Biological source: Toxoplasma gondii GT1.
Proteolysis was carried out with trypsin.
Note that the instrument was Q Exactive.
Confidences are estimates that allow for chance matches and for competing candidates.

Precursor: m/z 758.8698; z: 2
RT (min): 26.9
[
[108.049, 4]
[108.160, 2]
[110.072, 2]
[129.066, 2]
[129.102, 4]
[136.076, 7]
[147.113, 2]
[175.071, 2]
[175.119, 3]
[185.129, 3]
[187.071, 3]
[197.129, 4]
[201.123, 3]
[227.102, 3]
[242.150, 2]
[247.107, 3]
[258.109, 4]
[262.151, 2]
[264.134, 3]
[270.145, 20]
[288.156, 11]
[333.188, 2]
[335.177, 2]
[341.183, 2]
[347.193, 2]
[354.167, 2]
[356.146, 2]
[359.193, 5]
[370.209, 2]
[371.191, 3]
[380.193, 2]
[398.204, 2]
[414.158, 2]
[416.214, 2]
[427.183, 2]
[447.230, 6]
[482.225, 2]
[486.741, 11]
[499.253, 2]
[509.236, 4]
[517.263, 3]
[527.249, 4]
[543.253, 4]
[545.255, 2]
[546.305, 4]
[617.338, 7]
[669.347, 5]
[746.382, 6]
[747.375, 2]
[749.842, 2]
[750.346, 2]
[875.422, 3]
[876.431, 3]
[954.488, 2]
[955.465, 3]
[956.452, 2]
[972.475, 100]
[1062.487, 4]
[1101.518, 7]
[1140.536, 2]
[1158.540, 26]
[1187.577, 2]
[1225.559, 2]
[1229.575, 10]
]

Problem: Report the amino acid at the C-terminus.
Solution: R (arginine).

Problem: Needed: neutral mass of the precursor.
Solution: By the relation M = (m/z − 1.00728) × 2, M is 1515.725 Da.

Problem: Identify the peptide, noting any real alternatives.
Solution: SSLAGEPEEAVNASR (confidence 0.99)

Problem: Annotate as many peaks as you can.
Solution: y9 972.475 | y11 1158.540 | b3-H2O 270.145 | b3 288.156 | y9++ 486.741 | y12 1229.575 | y6 617.338 | y10 1101.518 | y7 746.382 | y4 447.230 | b4 359.193 | b6-H2O 527.249 | y5 546.305 | internal-AGE 258.109 | y1 175.119 | internal-GE 187.071 | y8 iso1 876.431 | y8 875.422 | internal-SL 201.123 | a6 517.263 | internal-LAGE 371.191 | internal-EP 227.102 | internal-LA 185.129 | internal-LAG 242.150 | internal-AG 129.066 | b6 545.255 | prec-NH3++ 750.346 | b5-H2O 398.204 | b2 175.071 | b4-H2O 341.183 | internal-EPE 356.146 | b5 416.214 | internal-PEEA 427.183 | y3 333.188 | y11-H2O 1140.536 | y2 262.151

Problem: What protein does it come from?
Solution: Putative long-chain fatty acid CoA ligase (TGGT1_243800, S7VU20), residues 192 to 206.